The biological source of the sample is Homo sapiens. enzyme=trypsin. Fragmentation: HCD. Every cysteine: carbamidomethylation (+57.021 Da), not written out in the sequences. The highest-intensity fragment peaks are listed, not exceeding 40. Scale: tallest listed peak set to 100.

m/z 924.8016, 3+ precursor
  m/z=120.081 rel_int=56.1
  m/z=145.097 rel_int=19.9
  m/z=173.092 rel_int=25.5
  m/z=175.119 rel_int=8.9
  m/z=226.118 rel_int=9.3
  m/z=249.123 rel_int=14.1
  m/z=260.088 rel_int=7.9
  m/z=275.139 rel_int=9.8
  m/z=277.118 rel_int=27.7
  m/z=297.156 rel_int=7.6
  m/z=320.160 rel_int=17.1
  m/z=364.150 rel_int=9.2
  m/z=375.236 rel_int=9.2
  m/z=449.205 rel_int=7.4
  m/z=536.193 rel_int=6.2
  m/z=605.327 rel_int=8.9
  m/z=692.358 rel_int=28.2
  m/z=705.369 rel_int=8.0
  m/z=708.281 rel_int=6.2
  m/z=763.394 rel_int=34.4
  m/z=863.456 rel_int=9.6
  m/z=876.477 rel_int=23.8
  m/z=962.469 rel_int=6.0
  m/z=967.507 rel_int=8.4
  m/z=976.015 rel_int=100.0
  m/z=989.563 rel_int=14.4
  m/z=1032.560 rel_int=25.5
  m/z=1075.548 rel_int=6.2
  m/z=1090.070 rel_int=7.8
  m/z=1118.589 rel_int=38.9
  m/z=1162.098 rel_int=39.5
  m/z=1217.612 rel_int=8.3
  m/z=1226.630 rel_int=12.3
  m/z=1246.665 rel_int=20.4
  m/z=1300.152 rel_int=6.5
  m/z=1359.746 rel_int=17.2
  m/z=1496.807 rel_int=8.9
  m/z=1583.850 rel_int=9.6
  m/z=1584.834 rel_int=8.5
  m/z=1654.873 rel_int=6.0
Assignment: TAFESGDLPQAASHLQELLASTESIR at M+1
Confidence: highly likely
PTMs: none; Formula: C119H191N33O43; Matched intensity: 88%; Source protein: Interferon-inducible GTPase 5 (IRGC, Q6NXR0); Residues: 29-54; Protein's organism: Homo sapiens
Identified fragments:
* 976.015 = y18^2+
* 120.081 = Imm-F
* 1162.098 = y22^2+
* 763.394 = y7
* 692.358 = y6
* 277.118 = internal FE
* 1032.560 = y19^2+
* 173.092 = b2
* 876.477 = y8
* 1246.665 = y11
* 145.097 = a2
* 1359.746 = y12
* 320.160 = b3
* 989.563 = y9
* 249.123 = internal FE-CO
* 1226.630 = y23^2+
* 863.456 = y16^2+
* 1583.850 = y14
* 226.118 = internal PQ
* 364.150 = internal FES
* 375.236 = y3
* 1496.807 = y13
* 175.119 = y1
* 605.327 = y5
* 967.507 = y18-NH3^2+
* 1217.612 = y23-H2O^2+
* 260.088 = internal SGD
* 1090.070 = y20^2+
* 297.156 = internal PQA
* 449.205 = b4
* 1300.152 = y24^2+
* 708.281 = b7
* 1654.873 = y15